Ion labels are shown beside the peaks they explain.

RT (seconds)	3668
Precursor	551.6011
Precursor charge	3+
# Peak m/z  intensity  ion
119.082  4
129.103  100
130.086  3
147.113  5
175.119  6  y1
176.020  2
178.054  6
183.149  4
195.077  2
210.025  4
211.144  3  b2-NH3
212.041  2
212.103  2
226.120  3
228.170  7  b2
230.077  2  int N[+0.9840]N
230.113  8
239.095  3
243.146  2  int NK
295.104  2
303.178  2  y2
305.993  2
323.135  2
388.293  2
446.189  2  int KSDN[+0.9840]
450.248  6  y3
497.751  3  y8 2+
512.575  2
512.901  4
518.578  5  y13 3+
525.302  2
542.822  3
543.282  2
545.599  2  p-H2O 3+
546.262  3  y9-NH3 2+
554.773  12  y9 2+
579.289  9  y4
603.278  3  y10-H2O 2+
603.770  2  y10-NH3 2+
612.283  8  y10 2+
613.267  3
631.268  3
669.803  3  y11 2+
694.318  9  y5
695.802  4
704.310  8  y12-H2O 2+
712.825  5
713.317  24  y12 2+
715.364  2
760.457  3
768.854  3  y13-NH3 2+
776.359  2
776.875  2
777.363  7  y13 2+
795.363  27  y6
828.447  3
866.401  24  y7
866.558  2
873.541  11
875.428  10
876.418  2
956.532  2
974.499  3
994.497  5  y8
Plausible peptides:
1. VKSDN[+0.9840]NKATDEFQR (0.90)
2. VKSDNN[+0.9840]KATDEFQR (0.10)
The peaks do not settle the modification site.
Mods: deamidation on N5; Formula: C68H109N21O27; Calculated mass: 1651.7802 Da; Mass error: +0.8 ppm; Backbone bonds with an ion: 13 of 13; Protein's organism: Staphylococcus aureus; Precursor neutral mass: 1651.781 Da; Stretches of unproven order: none

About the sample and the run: The material is from Staphylococcus aureus. Conditions of this sample: material: cytoplasmic proteins; method: label-free nanoLC-MS/MS. Enzymatic digestion was performed using trypsin.